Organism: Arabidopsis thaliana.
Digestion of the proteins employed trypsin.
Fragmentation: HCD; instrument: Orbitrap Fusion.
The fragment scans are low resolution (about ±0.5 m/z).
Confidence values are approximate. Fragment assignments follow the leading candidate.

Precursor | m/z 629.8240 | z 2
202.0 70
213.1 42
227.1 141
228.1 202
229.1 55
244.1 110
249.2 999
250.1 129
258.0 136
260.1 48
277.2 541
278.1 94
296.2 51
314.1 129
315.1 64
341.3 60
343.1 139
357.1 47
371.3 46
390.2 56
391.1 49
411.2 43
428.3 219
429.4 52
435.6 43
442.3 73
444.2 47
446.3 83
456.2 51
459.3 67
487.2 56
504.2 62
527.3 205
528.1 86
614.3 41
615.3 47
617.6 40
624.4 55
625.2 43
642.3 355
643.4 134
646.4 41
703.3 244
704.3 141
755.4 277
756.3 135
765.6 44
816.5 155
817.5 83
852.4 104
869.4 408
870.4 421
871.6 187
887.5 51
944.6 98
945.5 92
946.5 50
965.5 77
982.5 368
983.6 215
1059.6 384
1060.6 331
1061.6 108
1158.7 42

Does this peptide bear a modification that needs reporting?
Negative.

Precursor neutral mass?
1257.633 Da [(m/z − 1.00728) × 2].

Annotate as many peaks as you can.
  227.1 y2 +AH
  314.1 y3 +S
  428.3 y4 +N
  527.3 y5 +V
  642.3 y6 +D
  755.4 y7 +L
  869.4 y8 +N
  982.5 y9 +L
  277.2 b2 +YL
  390.2 b3 +L
  504.2 b4 +N
  945.5 b8
  296.2 y3-H2O
  411.2 y4-NH3
  624.4 y6-H2O
  852.4 y8-NH3
  965.5 y9-NH3
  260.1 b2-NH3
  487.2 b4-NH3
  249.2 a2
  429.4 y4 iso1
  528.1 y5 iso1
  643.4 y6 iso1
  756.3 y7 iso1
  946.5 b8 iso1
  983.6 y9 iso1

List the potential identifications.
#1 YLLNLDVNSAH: almost certain

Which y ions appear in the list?
y2, y3, y4, y5, y6, y7, y8 and y9.

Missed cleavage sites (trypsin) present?
Count: 0.

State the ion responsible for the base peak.
m/z 249.2 is a2: the first 2 residues (YL), charge 1+, minus CO.